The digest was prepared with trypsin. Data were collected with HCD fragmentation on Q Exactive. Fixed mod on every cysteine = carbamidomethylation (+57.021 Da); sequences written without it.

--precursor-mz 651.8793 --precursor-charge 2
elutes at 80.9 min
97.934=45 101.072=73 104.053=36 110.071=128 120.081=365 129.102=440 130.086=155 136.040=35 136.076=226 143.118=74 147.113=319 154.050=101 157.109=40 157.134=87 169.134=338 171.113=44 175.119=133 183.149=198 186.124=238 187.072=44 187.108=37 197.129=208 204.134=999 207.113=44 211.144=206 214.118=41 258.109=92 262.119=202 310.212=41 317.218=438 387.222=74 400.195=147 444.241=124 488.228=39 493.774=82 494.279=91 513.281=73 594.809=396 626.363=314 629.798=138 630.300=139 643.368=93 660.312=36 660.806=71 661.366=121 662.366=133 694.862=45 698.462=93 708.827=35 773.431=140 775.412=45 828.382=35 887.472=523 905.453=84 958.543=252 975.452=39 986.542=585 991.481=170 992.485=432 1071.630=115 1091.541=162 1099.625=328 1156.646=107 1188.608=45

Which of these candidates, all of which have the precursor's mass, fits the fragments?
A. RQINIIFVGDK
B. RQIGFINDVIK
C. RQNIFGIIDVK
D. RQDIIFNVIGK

Answer: D, RQDIIFNVIGK. b and y ions with a match: 2 for A, 2 for B, 2 for C and 14 for D.

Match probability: 99%
Peak annotations: 101.072: Imm-Q, 120.081: Imm-F, 129.102: y1-H2O, 130.086: y1-NH3, 143.118: int IG-CO, 147.113: y1, 171.113: int IG, 186.124: y2-H2O, 187.108: y2-NH3, 204.134: y2, 214.118: int NV, 262.119: int FN, 317.218: y3, 387.222: b6++, 400.195: b3, 444.241: b7++, 493.774: b8++, 494.279: b8++ M+1, 513.281: b4, 626.363: b5, 643.368: parent-NH3++, 773.431: b6, 887.472: b7, 958.543: a8, 986.542: b8, 1071.630: a9, 1099.625: b9, 1156.646: b10